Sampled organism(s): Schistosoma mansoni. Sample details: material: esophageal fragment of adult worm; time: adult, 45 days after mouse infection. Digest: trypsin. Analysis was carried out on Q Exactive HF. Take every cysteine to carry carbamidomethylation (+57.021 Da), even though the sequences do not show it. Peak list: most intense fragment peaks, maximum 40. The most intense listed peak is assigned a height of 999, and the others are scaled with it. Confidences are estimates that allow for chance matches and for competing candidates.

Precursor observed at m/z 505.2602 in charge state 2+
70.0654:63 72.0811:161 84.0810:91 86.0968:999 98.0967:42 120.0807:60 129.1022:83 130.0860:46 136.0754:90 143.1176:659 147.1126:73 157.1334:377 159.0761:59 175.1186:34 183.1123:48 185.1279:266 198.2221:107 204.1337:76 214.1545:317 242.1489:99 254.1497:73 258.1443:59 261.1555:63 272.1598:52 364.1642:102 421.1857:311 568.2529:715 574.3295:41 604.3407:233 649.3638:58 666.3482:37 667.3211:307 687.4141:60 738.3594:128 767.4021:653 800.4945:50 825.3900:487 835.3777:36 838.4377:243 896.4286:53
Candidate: LASAVFGCGK [99%]
Molecular formula: C44H72N12O13S
Mass error: -0.4 ppm
Precursor neutral mass: 1008.506 Da
Order not shown by the fragments: none
Interpreted peaks: 86.0968 (imm(L/I)) | 568.2529 (y5) | 825.3900 (y8) | 157.1334 (a2) | 421.1857 (y4) | 667.3211 (y6) | 185.1279 (b2) | 72.0811 (imm(V)) | 738.3594 (y7) | 364.1642 (y3) | 84.0810 (imm(K-17)) | 129.1022 (y1-18) | 204.1337 (y2) | 147.1126 (y1) | 254.1497 (b3-18) | 120.0807 (imm(F)) | 258.1443 (int(SAV)) | 159.0761 (int(AS)) | 896.4286 (y9) | 272.1598 (b3) | 130.0860 (y1-17)